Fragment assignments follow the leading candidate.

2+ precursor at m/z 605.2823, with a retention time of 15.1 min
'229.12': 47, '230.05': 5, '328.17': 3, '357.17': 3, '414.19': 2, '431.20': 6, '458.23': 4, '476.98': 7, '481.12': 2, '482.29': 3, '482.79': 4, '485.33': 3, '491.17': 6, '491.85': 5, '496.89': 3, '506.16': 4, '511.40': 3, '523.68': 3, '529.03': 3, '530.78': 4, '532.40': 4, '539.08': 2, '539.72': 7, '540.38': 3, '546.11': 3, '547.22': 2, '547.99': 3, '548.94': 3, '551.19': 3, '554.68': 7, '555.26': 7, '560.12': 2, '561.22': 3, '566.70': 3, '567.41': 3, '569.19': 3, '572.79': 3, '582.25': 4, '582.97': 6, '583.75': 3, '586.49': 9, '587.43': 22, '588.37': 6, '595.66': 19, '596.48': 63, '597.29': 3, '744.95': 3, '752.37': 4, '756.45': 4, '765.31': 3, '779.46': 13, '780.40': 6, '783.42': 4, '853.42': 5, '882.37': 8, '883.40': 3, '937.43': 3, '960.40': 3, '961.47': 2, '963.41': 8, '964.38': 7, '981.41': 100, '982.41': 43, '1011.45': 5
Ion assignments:
mz,ion
229.12,y2
328.17,b3
357.17,y3
431.20,b4
458.23,y4
596.48,precursor-H2O 2+
752.37,b7
779.46,y7
780.40,y7 13C
853.42,b8
882.37,y8
883.40,y8 13C
963.41,b9-H2O
981.41,b9
982.41,b9 13C
1011.45,y9
Best match: TPECPSHTQPL
P(correct): 0.99
Alternative assignments: none
PTMs: none
Theoretical neutral mass: 1208.5496 Da
Precursor error: +0.4 ppm
Matched intensity: 60%
Order not fixed by the main ion series: T1-P2, P5-H7, P10-L11

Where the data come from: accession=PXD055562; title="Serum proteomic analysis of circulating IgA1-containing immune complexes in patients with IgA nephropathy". Origin (species): Homo sapiens. Conditions of this sample: material: blood serum; extract: monomeric IgA1 fraction. Proteolytic enzyme: trypsin. Spectra from LTQ Orbitrap Velos. Low-resolution MS/MS; allow 0.5 m/z on fragment masses.